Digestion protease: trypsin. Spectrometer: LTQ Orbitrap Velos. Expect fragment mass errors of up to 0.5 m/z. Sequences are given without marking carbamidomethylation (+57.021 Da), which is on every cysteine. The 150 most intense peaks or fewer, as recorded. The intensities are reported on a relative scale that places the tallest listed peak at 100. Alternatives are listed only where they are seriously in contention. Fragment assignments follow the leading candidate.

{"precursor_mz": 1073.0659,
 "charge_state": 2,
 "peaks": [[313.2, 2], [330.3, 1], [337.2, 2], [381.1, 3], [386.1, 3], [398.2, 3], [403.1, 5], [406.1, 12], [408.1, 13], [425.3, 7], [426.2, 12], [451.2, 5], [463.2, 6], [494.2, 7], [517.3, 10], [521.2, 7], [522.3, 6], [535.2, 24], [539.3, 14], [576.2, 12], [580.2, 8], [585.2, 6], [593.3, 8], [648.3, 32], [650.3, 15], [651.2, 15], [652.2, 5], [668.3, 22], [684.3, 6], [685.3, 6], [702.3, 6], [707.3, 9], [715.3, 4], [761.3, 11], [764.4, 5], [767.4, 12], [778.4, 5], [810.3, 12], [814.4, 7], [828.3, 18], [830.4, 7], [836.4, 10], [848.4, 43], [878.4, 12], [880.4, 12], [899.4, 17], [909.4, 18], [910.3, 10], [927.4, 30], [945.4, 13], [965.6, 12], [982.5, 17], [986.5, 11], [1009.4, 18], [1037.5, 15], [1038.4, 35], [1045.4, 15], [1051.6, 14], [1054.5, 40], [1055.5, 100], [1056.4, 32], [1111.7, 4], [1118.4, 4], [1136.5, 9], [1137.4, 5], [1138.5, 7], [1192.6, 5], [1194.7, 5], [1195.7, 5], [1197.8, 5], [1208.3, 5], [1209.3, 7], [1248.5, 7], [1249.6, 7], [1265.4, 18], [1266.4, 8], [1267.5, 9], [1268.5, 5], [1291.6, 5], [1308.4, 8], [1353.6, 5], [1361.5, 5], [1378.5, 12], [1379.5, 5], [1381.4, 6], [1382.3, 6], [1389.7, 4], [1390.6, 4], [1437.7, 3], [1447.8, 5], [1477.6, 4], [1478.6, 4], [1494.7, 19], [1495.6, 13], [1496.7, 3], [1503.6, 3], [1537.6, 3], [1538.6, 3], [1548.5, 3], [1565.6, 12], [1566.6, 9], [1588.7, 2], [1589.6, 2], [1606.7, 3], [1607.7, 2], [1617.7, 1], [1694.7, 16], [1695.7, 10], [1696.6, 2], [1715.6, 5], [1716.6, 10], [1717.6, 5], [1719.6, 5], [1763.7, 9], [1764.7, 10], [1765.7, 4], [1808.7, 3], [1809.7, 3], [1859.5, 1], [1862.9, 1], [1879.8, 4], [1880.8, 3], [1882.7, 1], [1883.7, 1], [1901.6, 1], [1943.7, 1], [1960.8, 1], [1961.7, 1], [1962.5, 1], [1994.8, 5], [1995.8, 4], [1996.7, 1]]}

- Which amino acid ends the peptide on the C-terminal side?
  Residue: lysine (K).

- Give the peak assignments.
  - 398.2: a5
- 408.1: b5-H2O
- 426.2: b5
- 451.2: y4
- 521.2: b6-H2O
- 539.3: b6
- 580.2: y5
- 650.3: b7-H2O
- 651.2: y6
- 652.2: y6+i
- 668.3: b7
- 764.4: y7
- 767.4: b8
- 878.4: y8
- 880.4: b9
- 1009.4: b10
- 1118.4: y10-H2O
- 1136.5: y10
- 1137.4: y10+i
- 1138.5: b11
- 1248.5: y11-NH3
- 1249.6: b12-H2O
- 1265.4: y11
- 1266.4: y11+i
- 1267.5: b12
- 1268.5: b12+i
- 1353.6: a13
- 1361.5: y12-NH3
- 1378.5: y12
- 1379.5: y12+i
- 1494.7: b14
- 1495.6: b14+i
- 1565.6: b15
- 1566.6: b15+i
- 1588.7: y14-H2O
- 1606.7: y14
- 1607.7: y14+i
- 1694.7: b16
- 1695.7: b16+i
- 1808.7: b17
- 1809.7: b17+i
- 1862.9: b18-NH3
- 1879.8: b18
- 1880.8: b18+i
- 1994.8: b19
- 1995.8: b19+i

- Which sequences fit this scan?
  1. VAIAALEVLEEENLAENADK[Label:2H(4)] | 99%

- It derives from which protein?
  Ornithine aminotransferase, mitochondrial (OAT, P04181), residues 332 to 351.

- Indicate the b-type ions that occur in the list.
  b5, b6, b7, b8, b9, b10, b11, b12, b14, b15, b16, b17, b18 and b19.